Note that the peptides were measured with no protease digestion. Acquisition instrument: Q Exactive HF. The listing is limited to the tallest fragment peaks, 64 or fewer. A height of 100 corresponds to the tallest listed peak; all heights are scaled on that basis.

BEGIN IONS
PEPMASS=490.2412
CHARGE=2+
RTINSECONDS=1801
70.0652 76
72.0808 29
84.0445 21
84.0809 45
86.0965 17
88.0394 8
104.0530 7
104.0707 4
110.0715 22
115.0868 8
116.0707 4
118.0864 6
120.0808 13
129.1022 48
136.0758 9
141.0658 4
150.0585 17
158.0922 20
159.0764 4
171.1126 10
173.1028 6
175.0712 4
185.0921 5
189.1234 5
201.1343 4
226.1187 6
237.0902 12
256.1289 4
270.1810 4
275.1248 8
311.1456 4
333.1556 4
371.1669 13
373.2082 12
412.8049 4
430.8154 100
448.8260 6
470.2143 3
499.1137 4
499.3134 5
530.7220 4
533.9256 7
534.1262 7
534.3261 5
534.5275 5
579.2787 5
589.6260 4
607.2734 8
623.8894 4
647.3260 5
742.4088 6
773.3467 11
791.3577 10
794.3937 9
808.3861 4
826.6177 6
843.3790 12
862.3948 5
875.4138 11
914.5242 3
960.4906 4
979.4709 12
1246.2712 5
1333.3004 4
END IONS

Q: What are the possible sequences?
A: NAFHHPSAV
Certainty: 95%

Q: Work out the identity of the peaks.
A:
- 70.0652: Imm-P
- 72.0808: Imm-V
- 110.0715: Imm-H
- 158.0922: a2
- 120.0808: Imm-F
- 979.4709: precursor
- 373.2082: y4
- 773.3467: b7-H2O
- 171.1126: y2-H2O
- 791.3577: b7
- 794.3937: y7
- 607.2734: b5
- 118.0864: y1
- 579.2787: a5
- 647.3260: y6
- 189.1234: y2
- 862.3948: b8
- 333.1556: b3
- 256.1289: int(PSA)
- 470.2143: b4

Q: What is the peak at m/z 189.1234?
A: Ion y2 is the peak at m/z 189.1234: the last 2 residues (AV), charge 1+.

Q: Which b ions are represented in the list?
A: b3, b4, b5, b7 and b8.